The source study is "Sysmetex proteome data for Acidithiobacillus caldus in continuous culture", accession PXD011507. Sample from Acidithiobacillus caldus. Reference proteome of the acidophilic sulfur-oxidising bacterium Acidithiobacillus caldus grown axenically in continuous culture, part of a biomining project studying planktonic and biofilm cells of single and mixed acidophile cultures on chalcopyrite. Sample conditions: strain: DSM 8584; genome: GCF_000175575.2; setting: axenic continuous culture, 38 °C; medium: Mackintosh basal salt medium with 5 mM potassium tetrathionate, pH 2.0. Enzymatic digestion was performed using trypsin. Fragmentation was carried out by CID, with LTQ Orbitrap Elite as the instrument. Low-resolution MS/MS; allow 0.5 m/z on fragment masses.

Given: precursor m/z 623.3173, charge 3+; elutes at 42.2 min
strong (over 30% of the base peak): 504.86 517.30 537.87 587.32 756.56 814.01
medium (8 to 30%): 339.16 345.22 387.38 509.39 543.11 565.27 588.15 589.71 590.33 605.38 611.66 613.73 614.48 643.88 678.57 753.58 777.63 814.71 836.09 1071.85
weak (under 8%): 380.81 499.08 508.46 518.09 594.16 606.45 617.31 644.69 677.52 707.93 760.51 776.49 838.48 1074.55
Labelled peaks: y3 (345.22); y6 (760.51); y6^2 (380.81); y8^2 (509.39); y9 (1074.55); y9^2 (537.87); y10^2 (587.32); y11^2 (643.88); y12^2 (707.93); y13^2 (756.56); y13^3 (504.86); y14^2 (814.01); y14^3 (543.11); y5-H2O (605.38); b3-H2O (339.16); b5-NH3 (565.27); b7-H2O (776.49); b11-H2O^2 (614.48); b13-H2O^2 (753.58); b15-H2O^2 (838.48)
Assignment: QLDPQIVGQEHYDVAR
P(correct): 99%
Could also be: none
Elemental formula: C81H126N24O27
Error: +4.1 ppm
Protein match: ATP synthase subunit beta (atpD, A0A1E7YWP9)
Species: Acidithiobacillus caldus
Measured neutral mass: 1866.930 Da
Residues the ladder does not order: Q1-L2, Q9-E10, H11-D13, V14-R16